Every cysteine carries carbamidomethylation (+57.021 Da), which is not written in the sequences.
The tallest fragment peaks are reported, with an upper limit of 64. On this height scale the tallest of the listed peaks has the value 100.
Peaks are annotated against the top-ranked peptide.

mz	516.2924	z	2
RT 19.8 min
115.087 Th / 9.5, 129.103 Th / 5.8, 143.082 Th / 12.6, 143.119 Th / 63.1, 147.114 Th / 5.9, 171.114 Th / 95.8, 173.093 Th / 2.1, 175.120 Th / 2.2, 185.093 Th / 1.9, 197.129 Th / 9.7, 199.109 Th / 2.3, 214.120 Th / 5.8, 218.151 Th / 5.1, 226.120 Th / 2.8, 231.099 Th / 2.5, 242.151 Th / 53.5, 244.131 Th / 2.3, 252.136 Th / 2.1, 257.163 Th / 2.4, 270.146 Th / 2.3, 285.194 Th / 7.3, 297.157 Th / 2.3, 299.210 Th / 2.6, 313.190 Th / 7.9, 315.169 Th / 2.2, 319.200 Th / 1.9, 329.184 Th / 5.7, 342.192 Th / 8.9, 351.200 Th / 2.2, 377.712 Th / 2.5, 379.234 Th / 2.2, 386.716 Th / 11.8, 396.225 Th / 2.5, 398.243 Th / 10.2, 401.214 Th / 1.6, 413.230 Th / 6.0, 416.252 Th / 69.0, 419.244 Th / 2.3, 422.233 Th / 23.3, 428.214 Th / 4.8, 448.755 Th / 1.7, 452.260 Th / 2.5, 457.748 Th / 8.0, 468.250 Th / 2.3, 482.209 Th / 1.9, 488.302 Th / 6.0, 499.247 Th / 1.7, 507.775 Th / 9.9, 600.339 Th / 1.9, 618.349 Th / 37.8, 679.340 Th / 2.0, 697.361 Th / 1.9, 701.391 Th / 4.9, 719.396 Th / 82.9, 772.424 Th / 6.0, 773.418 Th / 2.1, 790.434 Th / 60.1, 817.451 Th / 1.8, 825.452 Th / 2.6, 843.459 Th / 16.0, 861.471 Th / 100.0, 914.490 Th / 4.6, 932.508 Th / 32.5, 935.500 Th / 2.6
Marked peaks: {"147.114": "y1 +K", "218.151": "y2 +A", "319.200": "y3 +T", "416.252": "y4 +P", "618.349": "y6 +TT", "719.396": "y7 +T", "790.434": "y8 +A", "861.471": "y9 +A", "932.508": "y10 +A", "171.114": "b2 +VA", "242.151": "b3 +A", "313.190": "b4 +A", "129.103": "y1-H2O", "398.243": "y4-H2O", "600.339": "y6-H2O", "701.391": "y7-H2O", "351.200": "y7-H2O++", "772.424": "y8-H2O", "386.716": "y8-H2O++", "843.459": "y9-H2O", "422.233": "y9-H2O++", "914.490": "y10-H2O", "457.748": "y10-H2O++", "396.225": "b5-H2O", "143.119": "a2", "285.194": "a4", "507.775": "p-NH3++", "115.087": "AA-CO internal", "143.082": "AA internal", "173.093": "AT internal", "199.109": "TP internal", "214.120": "AAA internal", "226.120": "AAT-H2O internal", "244.131": "AAT internal", "252.136": "PTA-H2O internal", "270.146": "PTA internal", "315.169": "AAAT internal"}
Leading candidate: VAAATTTPTAK
Certainty: 0.99
Modifications: none | Molecular formula: C44H78N12O16 | Calculated mass: 1030.5659 Da | Precursor mass error: +4.2 ppm | Intensity explained: 90% | From protein: Protein Smaug homolog 2 (SAMD4B, Q5PRF9) | Location: 401-411 | Precursor neutral mass: 1030.570 Da | Stretches of unproven order: none

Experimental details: The sample was prepared from Homo sapiens. Peptides were fragmented with HCD.